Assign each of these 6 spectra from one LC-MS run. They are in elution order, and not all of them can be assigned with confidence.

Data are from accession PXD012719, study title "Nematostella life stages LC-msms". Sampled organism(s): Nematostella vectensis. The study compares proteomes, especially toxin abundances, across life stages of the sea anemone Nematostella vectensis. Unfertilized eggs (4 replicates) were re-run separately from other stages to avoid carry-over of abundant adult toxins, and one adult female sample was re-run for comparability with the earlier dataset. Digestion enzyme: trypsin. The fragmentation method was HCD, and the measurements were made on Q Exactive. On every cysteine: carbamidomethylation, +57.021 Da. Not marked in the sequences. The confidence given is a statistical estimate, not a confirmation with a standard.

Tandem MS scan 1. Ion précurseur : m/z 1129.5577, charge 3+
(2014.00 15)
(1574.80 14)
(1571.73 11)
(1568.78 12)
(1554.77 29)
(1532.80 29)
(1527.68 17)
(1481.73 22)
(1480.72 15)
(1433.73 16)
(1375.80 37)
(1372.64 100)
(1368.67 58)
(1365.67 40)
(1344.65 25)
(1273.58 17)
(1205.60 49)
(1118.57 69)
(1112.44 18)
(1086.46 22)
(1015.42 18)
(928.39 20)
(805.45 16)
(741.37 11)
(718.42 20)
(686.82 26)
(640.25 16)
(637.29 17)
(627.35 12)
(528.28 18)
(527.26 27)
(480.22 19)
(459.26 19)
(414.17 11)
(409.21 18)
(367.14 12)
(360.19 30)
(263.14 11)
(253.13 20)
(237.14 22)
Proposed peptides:
1. ASDSATRNPSSAQVPVYVSVYSPSESPIVFDK with an M+2 precursor [90%]
Calculated mass: 3383.6521 Da
Annotated peaks: 409.21 -> y3, 718.42 -> y6, 805.45 -> y7, 1118.57 -> y10, 1205.60 -> y11, 1368.67 -> y12, 1554.77 -> y14, 1273.58 -> b13, 637.29 -> b13^2, 1372.64 -> b14, 686.82 -> b14^2, 1568.78 -> b16, 1344.65 -> a14, 263.14 -> internal VY, 360.19 -> internal PVY, 459.26 -> internal VPVY

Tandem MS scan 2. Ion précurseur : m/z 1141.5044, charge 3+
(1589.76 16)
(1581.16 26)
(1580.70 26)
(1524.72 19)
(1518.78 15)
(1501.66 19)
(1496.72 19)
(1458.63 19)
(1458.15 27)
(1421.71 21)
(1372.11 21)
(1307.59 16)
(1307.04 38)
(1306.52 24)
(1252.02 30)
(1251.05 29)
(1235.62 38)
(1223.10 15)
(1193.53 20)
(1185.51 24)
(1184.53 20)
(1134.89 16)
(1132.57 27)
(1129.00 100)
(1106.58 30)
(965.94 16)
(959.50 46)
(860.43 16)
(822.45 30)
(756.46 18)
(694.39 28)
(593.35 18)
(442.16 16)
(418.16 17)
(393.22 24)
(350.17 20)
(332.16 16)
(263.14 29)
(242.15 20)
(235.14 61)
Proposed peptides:
1. YVSASGDLQDEPNDDCSFSVEFHQTSIAFR with an M+1 precursor [75%]
2. YVSASGDLQ[+0.9840]DEPNDDCSFSVEFHQTSIAFR [10%]
The 1 Da shift has two readings: isotope or deamidation.
Protein's organism: Nematostella vectensis
Annotated peaks (best match): 393.22 -> y3, 593.35 -> y5, 694.39 -> y6, 822.45 -> y7, 959.50 -> y8, 1106.58 -> y9, 1235.62 -> y10, 1421.71 -> y12, 965.94 -> y16^2, 1129.00 -> y19^2, 1193.53 -> y20^2, 1251.05 -> y21^2, 263.14 -> b2, 350.17 -> b3, 1184.53 -> y20-H2O^2, 332.16 -> b3-H2O, 235.14 -> a2, 242.15 -> internal LQ, 442.16 -> internal PNDD

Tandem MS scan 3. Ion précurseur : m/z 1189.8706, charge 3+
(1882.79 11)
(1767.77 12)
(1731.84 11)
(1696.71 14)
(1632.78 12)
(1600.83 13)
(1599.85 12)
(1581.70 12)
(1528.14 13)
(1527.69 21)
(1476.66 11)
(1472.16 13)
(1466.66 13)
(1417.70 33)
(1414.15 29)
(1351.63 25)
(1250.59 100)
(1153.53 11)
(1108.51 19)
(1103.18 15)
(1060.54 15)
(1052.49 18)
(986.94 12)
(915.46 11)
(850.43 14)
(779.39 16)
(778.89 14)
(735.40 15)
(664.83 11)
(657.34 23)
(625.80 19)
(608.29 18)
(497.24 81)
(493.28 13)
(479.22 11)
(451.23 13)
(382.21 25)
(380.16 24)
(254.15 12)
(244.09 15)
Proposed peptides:
1. ENPGVQDPQLQHDILDADDDTPTSDDLEQFAK with an M+1 precursor [70%]
2. ENPGVQ[+0.9840]DPQLQHDILDADDDTPTSDDLEQFAK [10%]
The 1 Da shift has two readings: isotope or deamidation.
Annotated peaks (best match): 493.28 -> y4, 735.40 -> y6, 850.43 -> y7, 1052.49 -> y9, 1153.53 -> y10, 1250.59 -> y11, 625.80 -> y11^2, 1351.63 -> y12, 1466.66 -> y13, 1581.70 -> y14, 1696.71 -> y15, 1767.77 -> y16, 1882.79 -> y17, 1414.15 -> y25^2, 244.09 -> b2, 497.24 -> b5, 1108.51 -> b20^2, 380.16 -> b4-H2O, 479.22 -> b5-H2O, 254.15 -> internal PGV, 382.21 -> internal PGVQ

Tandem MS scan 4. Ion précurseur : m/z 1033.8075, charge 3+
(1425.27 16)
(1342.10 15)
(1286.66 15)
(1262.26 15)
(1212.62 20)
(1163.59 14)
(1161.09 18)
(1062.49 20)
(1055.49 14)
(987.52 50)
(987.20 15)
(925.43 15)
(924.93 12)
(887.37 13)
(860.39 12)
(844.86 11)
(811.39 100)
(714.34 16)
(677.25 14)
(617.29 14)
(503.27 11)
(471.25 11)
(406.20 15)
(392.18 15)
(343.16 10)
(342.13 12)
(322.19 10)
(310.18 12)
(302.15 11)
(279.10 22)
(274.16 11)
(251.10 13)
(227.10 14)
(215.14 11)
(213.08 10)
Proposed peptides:
1. DYITSPEDGYDVSLLFDLENPPPESER with an M+2 precursor [55%]
Annotated peaks: 617.29 -> y5, 714.34 -> y6, 811.39 -> y7, 406.20 -> y7^2, 925.43 -> y8, 279.10 -> b2, 392.18 -> b3, 251.10 -> a2, 342.13 -> internal PED, 677.25 -> internal PEDGYD

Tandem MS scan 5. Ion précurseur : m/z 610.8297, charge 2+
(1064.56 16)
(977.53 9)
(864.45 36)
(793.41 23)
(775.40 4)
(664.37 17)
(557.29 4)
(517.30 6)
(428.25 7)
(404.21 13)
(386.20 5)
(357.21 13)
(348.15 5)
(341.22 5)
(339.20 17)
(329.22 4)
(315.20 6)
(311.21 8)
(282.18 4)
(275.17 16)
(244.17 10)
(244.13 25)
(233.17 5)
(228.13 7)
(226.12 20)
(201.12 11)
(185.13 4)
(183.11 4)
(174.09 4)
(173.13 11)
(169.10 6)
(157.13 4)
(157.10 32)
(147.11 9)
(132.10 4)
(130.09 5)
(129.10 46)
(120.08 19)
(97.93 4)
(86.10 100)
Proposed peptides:
1. [+43.0058]-LSLAEFIEGAK [90%]
Calculated mass: 1219.6449 Da
Annotated peaks: 147.11 -> y1, 275.17 -> y3, 404.21 -> y4, 517.30 -> y5, 664.37 -> y6, 793.41 -> y7, 864.45 -> y8, 977.53 -> y9, 1064.56 -> y10, 157.10 -> b1, 244.13 -> b2, 357.21 -> b3, 428.25 -> b4, 557.29 -> b5, 130.09 -> y1-NH3, 201.12 -> y2-NH3, 386.20 -> y4-H2O, 775.40 -> y7-H2O, 226.12 -> b2-H2O, 339.20 -> b3-H2O, 129.10 -> a1, 329.22 -> a3, 157.13 -> internal LA-CO, 185.13 -> internal LA, 348.15 -> internal AEF, 86.10 -> L/I immonium, 120.08 -> F immonium

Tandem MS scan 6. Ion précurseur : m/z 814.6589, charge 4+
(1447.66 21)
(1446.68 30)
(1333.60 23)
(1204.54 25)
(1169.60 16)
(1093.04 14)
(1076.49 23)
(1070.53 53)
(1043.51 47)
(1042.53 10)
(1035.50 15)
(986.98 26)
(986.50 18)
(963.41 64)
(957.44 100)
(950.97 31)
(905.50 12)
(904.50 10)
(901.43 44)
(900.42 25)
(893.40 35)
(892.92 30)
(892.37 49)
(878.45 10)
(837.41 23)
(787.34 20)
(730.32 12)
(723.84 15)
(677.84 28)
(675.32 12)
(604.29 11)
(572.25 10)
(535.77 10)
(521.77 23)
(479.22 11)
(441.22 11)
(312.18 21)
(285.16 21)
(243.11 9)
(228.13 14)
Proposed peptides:
1. FESHAGTGIGIVNAVQNILEQIAGCAYEHR with an M+1 precursor [99%]
Calculated mass: 3253.5938 Da
Protein's organism: Nematostella vectensis
Annotated peaks: 312.18 -> y2, 441.22 -> y3, 604.29 -> y4, 675.32 -> y5, 892.37 -> y7, 963.41 -> y8, 1076.49 -> y9, 1204.54 -> y10, 1333.60 -> y11, 1446.68 -> y12, 723.84 -> y12^2, 837.41 -> y14^2, 901.43 -> y15^2, 950.97 -> y16^2, 986.50 -> y17^2, 1043.51 -> y18^2, 1093.04 -> y19^2, 572.25 -> b5, 730.32 -> b7, 787.34 -> b8, 900.42 -> b9, 957.44 -> b10, 479.22 -> b10^2, 1070.53 -> b11, 535.77 -> b11^2, 1169.60 -> b12, 677.84 -> b14^2, 892.92 -> y15-NH3^2, 1042.53 -> a11, 228.13 -> internal VQ, 243.11 -> internal QN, 285.16 -> internal VNA